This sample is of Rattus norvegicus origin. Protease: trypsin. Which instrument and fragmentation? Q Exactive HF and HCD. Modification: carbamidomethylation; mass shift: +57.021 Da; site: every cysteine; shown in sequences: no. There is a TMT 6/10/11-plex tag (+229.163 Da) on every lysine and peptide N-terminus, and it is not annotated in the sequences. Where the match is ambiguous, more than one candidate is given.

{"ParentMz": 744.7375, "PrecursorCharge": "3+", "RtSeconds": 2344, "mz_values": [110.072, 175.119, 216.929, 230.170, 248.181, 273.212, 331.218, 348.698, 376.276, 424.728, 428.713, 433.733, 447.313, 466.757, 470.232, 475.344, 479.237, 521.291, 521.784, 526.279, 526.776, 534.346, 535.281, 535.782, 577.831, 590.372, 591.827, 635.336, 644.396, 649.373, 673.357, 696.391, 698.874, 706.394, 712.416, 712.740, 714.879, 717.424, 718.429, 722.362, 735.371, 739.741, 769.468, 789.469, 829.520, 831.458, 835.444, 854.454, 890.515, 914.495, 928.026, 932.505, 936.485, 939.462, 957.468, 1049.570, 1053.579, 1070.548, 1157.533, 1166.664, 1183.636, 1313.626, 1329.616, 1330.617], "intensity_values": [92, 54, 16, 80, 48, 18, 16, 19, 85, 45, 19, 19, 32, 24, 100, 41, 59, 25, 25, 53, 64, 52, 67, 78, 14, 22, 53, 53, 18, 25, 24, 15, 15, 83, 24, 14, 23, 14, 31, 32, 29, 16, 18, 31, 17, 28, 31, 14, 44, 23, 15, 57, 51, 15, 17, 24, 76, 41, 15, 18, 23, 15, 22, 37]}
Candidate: HSLECTLILTEGDSAK - high, 99%
Modifications: only the fixed ones | Formula: C90[13C]8H164N22[15N]2O32S | Matched intensity: 44% | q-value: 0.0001 | Neutral mass: 2231.191 Da | Stretches of unproven order: H1-E4
Peak assignments: 470.23 b6-H2O²⁺, 110.07 imm(H), 376.28 y1, 706.39 y5, 230.17 intact tag, 535.78 b7²⁺, 526.78 b7-H2O²⁺, 479.24 b6²⁺, 534.35 y3, 936.49 y7, 1070.55 b7, 447.31 y2, 835.44 y6, 649.37 y4, 1049.57 y8, 1183.64 b8, 428.71 b5²⁺, 348.70 b4²⁺, 957.47 b6, 939.46 b6-H2O, 696.39 b4